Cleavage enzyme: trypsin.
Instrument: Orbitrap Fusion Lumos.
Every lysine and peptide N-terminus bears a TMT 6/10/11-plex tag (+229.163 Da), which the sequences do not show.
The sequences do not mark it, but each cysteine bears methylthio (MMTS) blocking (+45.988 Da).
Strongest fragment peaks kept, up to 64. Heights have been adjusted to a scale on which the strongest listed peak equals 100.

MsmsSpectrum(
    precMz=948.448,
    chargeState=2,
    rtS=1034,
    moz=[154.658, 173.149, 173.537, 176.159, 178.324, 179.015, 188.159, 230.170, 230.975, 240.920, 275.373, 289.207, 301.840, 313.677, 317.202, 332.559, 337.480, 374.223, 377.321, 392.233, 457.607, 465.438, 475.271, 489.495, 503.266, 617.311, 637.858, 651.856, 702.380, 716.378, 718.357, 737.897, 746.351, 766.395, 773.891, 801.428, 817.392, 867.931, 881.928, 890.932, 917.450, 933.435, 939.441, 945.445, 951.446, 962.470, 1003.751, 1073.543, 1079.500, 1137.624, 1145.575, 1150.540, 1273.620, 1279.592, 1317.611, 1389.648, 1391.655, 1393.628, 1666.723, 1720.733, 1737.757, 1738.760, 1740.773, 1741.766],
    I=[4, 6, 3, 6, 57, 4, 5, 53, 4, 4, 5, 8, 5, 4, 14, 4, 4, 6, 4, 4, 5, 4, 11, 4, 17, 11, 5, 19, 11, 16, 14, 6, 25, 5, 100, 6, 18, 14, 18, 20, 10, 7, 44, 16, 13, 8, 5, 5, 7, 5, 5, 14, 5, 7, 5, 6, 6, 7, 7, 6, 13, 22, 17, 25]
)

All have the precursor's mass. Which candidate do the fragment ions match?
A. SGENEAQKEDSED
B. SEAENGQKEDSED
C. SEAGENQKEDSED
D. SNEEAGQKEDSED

SGENEAQKEDSED, candidate A. b and y ion matches: 16 for A, 9 for B, 9 for C and 9 for D.

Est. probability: 99%
Fragment assignments: y6 = 951.446, y7 +Q = 1079.500, y8 +A = 1150.540, y9 +E = 1279.592, y10 +N = 1393.628, b1 +S = 317.202, b2 +G = 374.223, b3 +E = 503.266, b4 +N = 617.311, b5 +E = 746.351, b6 +A = 817.392, b7 +Q = 945.445, b8++ +K = 651.856, b9++ +E = 716.378, b10++ +D = 773.891, b12++ +SE = 881.928, y6-H2O = 933.435, a1 = 289.207, a3 = 475.271, a5 = 718.357, a7 = 917.450, prec-H2O++ = 939.441, tag ion = 230.170